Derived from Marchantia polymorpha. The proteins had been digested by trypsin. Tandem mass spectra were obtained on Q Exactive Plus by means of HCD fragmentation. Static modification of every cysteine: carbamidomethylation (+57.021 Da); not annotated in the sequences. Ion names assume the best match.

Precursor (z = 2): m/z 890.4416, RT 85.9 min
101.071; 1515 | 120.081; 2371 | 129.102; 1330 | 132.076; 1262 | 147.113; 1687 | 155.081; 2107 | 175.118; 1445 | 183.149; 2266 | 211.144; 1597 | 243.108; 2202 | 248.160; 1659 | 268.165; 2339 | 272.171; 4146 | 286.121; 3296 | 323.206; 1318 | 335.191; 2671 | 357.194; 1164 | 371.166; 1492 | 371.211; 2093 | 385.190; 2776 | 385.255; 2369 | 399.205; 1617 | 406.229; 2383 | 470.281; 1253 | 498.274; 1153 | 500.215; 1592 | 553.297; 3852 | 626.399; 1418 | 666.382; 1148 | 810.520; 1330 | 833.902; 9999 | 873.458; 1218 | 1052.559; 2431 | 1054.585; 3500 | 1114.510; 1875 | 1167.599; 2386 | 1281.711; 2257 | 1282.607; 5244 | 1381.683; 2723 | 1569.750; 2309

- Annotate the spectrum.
  147.113 → y1
248.160 → y2
335.191 → y3
406.229 → y4
553.297 → y5
666.382 → y6
1052.559 → y10
1282.607 → y12
1381.683 → y13
1569.750 → y15
833.902 → y16++
211.144 → b2
268.165 → b3
399.205 → b4
498.274 → b5
1114.510 → b11
129.102 → y1-H2O
183.149 → a2
371.211 → a4
470.281 → a5
155.081 → int(PG)
286.121 → int(PGM)
385.190 → int(PGMV)
500.215 → int(PGMVD)
120.081 → imm(F)

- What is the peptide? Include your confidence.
  LPGMVDDGDTLIFASTK (99%)

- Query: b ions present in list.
  b2, b3, b4, b5 and b11.

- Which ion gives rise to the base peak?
  The peak at m/z 833.902 is assigned to y16++, which represents the last 16 residues (PGMVDDGDTLIFASTK), charge 2+.

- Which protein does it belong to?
  RNA helicase (AXG93_1175s1280, A0A176VME4), residues 497 to 513 (not unique: other genes encoding it, 1).

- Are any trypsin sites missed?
  It has none.